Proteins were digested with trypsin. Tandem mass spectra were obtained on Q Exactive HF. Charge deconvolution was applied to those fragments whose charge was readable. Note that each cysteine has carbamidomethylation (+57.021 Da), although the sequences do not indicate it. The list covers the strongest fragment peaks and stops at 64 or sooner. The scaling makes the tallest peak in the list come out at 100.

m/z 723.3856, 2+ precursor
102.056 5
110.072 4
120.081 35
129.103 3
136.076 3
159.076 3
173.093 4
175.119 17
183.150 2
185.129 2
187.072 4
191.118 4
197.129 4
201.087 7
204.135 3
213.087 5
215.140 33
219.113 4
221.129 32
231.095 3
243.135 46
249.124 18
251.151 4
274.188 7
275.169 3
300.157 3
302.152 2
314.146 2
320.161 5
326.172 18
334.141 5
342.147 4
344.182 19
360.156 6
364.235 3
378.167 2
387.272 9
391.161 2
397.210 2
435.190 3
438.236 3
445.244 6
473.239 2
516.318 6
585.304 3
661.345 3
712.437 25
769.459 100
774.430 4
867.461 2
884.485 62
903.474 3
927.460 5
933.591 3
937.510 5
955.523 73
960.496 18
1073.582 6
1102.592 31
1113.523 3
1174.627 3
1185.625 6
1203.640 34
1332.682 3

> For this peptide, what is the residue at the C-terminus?
The residue is arginine (R).

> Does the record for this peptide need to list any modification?
The answer is no.

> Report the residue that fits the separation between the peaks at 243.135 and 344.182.
The separation is 101.047, consistent with threonine (T) at residue mass 101.048.

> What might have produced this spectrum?
LETFADGPVELVR
Assignment confidence: firm, 99%

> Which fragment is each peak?
175.119 (y(1)), 274.188 (y(2)), 387.272 (y(3)), 516.318 (y(4)), 712.437 (y(6)), 769.459 (y(7)), 884.485 (y(8)), 955.523 (y(9)), 1102.592 (y(10)), 1203.640 (y(11)), 1332.682 (y(12)), 243.135 (b(2)), 344.182 (b(3)), 867.461 (y(8)-NH3), 937.510 (y(9)-H2O), 1185.625 (y(11)-H2O), 326.172 (b(3)-H2O), 473.239 (b(4)-H2O), 215.140 (a(2)), 159.076 (int. AD-CO), 187.072 (int. AD), 191.118 (int. FA-CO), 197.129 (int. PV), 219.113 (int. FA), 221.129 (int. TF-CO), 249.124 (int. TF), 302.152 (int. TFA-H2O), 320.161 (int. TFA), 334.141 (int. FAD), 360.156 (int. ETF-H2O), 378.167 (int. ETF), 391.161 (int. FADG), 435.190 (int. TFAD), 102.056 (E immonium), 120.081 (F immonium)

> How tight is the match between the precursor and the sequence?
+0.3 ppm, based on a calculated m/z of 723.3854.

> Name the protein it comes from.
Pyruvate kinase (pyk1, A0ABY3YYB1), residues 74 to 86.